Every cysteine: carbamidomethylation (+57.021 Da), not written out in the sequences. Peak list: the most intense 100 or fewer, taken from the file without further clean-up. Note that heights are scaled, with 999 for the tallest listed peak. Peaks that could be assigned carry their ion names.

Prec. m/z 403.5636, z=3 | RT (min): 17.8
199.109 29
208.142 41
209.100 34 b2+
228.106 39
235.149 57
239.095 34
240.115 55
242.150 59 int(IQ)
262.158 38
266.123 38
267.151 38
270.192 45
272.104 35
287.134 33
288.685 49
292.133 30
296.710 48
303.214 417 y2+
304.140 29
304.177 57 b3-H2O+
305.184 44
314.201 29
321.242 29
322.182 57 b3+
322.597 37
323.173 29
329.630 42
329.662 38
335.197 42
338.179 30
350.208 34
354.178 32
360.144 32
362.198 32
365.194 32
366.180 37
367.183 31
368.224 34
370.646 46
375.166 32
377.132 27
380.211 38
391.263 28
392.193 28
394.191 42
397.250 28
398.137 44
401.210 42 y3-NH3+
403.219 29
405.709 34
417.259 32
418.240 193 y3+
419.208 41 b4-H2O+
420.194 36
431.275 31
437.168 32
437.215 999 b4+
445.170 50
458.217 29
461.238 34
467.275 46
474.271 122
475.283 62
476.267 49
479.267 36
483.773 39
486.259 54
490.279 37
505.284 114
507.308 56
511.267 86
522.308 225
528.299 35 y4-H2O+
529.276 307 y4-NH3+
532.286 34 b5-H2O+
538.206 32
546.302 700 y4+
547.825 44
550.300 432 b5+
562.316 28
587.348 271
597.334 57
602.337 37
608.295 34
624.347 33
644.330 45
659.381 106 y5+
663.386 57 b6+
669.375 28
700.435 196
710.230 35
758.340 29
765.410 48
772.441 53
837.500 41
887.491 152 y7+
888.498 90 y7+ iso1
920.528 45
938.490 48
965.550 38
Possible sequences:
#1 HAIDLIQDKR [99%]
Calculated mass: 1207.6673 Da
Share of listed intensity explained: 49%
Cleavages seen: 7 of 9
Measured neutral mass: 1207.669 Da
Stretches of unproven order: H1-A2, K9-R10

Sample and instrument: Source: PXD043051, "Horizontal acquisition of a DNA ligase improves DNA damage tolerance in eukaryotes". Species sampled: Adineta vaga. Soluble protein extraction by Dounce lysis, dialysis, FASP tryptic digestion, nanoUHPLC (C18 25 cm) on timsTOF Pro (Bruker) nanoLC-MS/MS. The digest was prepared with trypsin. Instrument: timsTOF Pro.